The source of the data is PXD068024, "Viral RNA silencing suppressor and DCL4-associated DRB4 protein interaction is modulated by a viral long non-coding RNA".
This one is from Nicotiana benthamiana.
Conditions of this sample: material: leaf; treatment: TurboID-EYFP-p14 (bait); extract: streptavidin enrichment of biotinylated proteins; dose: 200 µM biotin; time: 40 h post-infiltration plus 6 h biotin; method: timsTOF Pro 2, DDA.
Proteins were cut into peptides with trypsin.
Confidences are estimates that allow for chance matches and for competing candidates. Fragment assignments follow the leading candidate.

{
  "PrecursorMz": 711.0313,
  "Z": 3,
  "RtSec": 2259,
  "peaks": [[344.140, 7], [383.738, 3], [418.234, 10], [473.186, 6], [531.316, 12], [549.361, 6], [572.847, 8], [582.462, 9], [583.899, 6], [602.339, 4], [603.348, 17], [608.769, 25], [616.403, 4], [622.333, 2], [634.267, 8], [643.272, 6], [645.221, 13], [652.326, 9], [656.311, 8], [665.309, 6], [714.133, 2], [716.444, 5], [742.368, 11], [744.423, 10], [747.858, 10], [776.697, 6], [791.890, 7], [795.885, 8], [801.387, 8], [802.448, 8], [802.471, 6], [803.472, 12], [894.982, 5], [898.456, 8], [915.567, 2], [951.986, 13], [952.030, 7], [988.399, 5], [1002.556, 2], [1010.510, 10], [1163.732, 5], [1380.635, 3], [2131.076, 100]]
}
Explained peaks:
418.234  y4+
531.316  y5+ +L
602.339  y6+ +A
802.471  y8+ +SL
915.567  y9+ +L
572.847  y11++ +KT
951.986  y18++
344.140  b3+ +LDD
473.186  b4+ +E
608.769  b11++
665.309  b12++ +L
656.311  b12-H2O++
791.890  b15-H2O++
898.456  b17-NH3++
2131.076  parent+
Top candidate: LDDEGDNIDKTLSLALVDGK (90%)
Modified residues: none; Molecular formula: C90H151N23O36; Theoretical neutral mass: 2130.0692 Da; Error: +1.3 ppm; Explained intensity: 53%; Bond coverage: 9 of 19; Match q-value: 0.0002; Protein: Protein ROOT HAIR DEFECTIVE 3 homolog (LOC107810746, A0A1S4BQ78); Residues whose order the peaks leave open: L1-D2, G5-D9, K10-T11, S13-L14, V17-K20